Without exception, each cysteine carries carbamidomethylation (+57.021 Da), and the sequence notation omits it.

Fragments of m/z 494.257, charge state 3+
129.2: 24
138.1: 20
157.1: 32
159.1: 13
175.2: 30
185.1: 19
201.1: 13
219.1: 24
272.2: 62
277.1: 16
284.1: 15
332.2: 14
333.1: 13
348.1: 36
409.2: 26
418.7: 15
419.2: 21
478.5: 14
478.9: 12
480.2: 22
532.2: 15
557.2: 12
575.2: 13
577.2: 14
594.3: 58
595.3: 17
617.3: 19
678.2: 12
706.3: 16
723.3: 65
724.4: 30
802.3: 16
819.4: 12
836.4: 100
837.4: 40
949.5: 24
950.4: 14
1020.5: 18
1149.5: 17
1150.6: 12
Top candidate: IAM(+15.99)EAILENAHPR [99%]
Modified residues: oxidation on M3; Molecular formula: C63H105N19O20S; Calculated monoisotopic mass: 1479.7504 Da; Explained intensity: 72%; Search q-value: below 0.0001; Source protein: Methyltransferase type 11 (Tery_4441, Q10WE6); Order not fixed by the main ion series: I1-A2
Labelled peaks: a2 or y1-H2O (157.1), y1 (175.2), b2 (185.1), y2 (272.2), b3 (332.2), y3 (409.2), y7++ (419.2), y4 (480.2), b5 (532.2), y10++ (575.2), y5-NH3 (577.2), y5 (594.3), y5 isotope (595.3), y6-NH3 (706.3), y6 (723.3), y6 isotope (724.4), y7-NH3 (819.4), y7 (836.4), y7 isotope (837.4), y8 (949.5), y8 isotope (950.4), y9 (1020.5), y10 (1149.5), y10 isotope (1150.6)

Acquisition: In terms of species, the sample is from Trichodesmium erythraeum IMS101. The sample: strain: IMS101. The peptides result from digestion with trypsin. Instrument = Orbitrap Fusion. Fragments were measured at unit resolution, so match them within 0.5 m/z.